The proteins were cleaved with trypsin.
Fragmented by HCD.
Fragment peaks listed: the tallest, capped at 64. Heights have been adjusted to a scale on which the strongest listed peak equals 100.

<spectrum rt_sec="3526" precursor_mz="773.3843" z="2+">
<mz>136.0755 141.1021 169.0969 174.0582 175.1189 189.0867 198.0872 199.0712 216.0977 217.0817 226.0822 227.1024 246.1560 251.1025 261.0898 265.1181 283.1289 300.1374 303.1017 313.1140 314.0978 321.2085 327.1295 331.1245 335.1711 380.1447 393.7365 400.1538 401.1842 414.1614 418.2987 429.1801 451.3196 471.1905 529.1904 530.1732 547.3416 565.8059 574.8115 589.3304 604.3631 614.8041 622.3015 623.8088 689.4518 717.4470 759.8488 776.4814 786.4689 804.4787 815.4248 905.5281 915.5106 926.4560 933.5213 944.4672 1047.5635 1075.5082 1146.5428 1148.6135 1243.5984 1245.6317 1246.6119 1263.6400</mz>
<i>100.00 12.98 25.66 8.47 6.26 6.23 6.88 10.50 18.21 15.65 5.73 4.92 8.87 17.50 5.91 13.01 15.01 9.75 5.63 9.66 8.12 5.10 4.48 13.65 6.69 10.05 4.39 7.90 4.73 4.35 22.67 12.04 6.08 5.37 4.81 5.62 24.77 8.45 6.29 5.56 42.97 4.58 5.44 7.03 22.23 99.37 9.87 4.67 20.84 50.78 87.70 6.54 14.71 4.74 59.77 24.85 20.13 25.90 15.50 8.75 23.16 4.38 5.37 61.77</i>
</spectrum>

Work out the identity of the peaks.
283.1289: y2 +YT, 418.2987: b1 +[TMTpro]-L, 547.3416: b2 +E, 604.3631: b3 +G, 717.4470: b4 +L, 804.4787: b5 +S, 933.5213: b6 +E, 1047.5635: b7 +N, 1148.6135: b8 +T, 1263.6400: b9 +D, 265.1181: y2-H2O, 380.1447: y3-H2O, 786.4689: b5-H2O, 915.5106: b6-H2O, 1245.6317: b9-H2O, 1246.6119: b9-NH3, 689.4518: a4, 776.4814: a5, 905.5281: a6, 189.0867: internal SE-CO, 198.0872: internal NT-H2O, 199.0712: internal SE-H2O, 216.0977: internal NT, 217.0817: internal SE, 313.1140: internal SEN-H2O, 331.1245: internal SEN, 136.0755: imm. Y

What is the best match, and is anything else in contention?
[TMTpro]-LEGLSENTDYT 99%